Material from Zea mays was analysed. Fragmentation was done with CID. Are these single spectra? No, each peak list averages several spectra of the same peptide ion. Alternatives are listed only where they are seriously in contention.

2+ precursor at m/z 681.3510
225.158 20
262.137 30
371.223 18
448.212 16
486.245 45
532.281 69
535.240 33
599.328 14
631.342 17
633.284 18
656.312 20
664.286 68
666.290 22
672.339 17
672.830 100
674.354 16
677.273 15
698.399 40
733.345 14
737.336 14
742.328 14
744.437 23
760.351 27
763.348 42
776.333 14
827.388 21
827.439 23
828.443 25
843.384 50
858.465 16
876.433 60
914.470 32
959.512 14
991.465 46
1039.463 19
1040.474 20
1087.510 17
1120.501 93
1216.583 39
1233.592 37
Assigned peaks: b2-NH3 225.158; y2 262.137; b3 371.223; y3 448.212; b4 486.245; y4 535.240; b5 599.328; y5 664.286; p-H2O++ 672.339; p-NH3++ 672.830; b6 698.399; y6 763.348; b7 827.439; b7 isotope 828.443; y7 876.433; b8 914.470; y8 991.465; y9 1120.501; y10 1233.592
Peptide call: KLEDLVESWDK
Confidence: 0.99
Elemental formula: C61H96N14O21; Theoretical neutral mass: 1360.6874 Da; Explained intensity: 61%